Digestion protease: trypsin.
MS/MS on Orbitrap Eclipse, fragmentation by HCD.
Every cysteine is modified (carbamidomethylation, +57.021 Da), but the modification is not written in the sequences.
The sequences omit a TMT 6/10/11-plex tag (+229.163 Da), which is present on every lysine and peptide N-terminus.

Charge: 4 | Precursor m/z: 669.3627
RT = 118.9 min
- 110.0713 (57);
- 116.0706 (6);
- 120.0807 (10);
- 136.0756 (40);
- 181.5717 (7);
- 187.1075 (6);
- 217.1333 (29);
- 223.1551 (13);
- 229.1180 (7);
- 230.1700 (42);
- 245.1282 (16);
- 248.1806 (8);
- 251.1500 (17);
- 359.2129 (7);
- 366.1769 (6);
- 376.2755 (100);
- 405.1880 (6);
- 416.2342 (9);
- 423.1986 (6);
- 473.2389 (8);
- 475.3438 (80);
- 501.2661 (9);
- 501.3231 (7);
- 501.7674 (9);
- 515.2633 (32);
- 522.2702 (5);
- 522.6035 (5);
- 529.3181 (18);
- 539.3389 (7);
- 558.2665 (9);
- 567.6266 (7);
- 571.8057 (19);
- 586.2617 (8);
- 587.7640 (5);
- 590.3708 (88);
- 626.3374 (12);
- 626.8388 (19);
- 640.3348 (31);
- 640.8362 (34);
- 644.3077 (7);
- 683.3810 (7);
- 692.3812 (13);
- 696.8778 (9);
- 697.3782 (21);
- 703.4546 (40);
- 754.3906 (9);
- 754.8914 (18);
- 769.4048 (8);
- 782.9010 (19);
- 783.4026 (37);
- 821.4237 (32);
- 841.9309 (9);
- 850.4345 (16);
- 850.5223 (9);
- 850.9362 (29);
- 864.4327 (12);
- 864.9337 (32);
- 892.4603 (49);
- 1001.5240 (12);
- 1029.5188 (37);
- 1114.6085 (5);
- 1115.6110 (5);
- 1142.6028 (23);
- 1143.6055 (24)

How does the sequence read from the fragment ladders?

Converting the precursor at m/z 669.3627 (4+) to neutral mass gives 2673.422 Da.

y ladder (C-terminus first), start = water + proton (19.018):
y1 376.2755: +357.2577 = K(+229.16)
y2 475.3438: +99.0683 = V
y3 590.3708: +115.0270 = D
y4 703.4546: +113.0838 = L/I
y5 850.5223: +147.0677 = F
Subtracting the last y ion from MH+: 1823.91 = an unread stretch

Starting from a proton (1.007), the b series reads from the N-terminus:
b1 359.2129: +358.2056 = E with the terminal +229.16
b2 416.2342: +57.0213 = G
b3 529.3181: +113.0839 = L/I
b4 692.3812: +163.0631 = Y
b5 821.4237: +129.0425 = E
b6 892.4603: +71.0366 = A
b7 1029.5188: +137.0585 = H
b8 1142.6028: +113.0840 = L/I

b 1142.6028 plus y 850.5223 differs from the neutral mass plus two protons by 682.31 = an unread stretch

Partial sequence: EGLYEAHL<682.31>FLDVK. L = Leu or Ile.

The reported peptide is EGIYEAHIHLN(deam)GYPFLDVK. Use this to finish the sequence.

HLN(deam)GYP weighs 682.307, for the gap of 682.31.
Its calculated mass is 2673.421 Da, and the precursor gives 2673.422.

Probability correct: 98%
Peak annotations: 110.0713 -> Imm-H; 120.0807 -> Imm-F; 136.0756 -> Imm-Y; 217.1333 -> int. PF-CO; 223.1551 -> int. HI-CO; 229.1180 -> int. LN(deam); 230.1700 -> whole tag; 245.1282 -> int. PF; 251.1500 -> int. HI; 359.2129 -> b1; 366.1769 -> int. HLN(deam); 376.2755 -> y1; 416.2342 -> b2; 423.1986 -> int. HLN(deam)G; 473.2389 -> int. PFLD; 475.3438 -> y2; 501.3231 -> a3; 515.2633 -> b7++; 522.2702 -> b12+++; 522.6035 -> b12+++ 13C; 529.3181 -> b3; 571.8057 -> b8++; 590.3708 -> y3; 640.3348 -> b9++; 640.8362 -> b9++ 13C; 692.3812 -> b4; 696.8778 -> b10++; 703.4546 -> y4; 754.3906 -> b11++; 782.9010 -> b12++; 821.4237 -> b5; 850.5223 -> y5; 864.4327 -> b13++; 892.4603 -> b6; 1001.5240 -> a7; 1029.5188 -> b7; 1114.6085 -> a8; 1115.6110 -> a8 13C; 1142.6028 -> b8; 1143.6055 -> b8 13C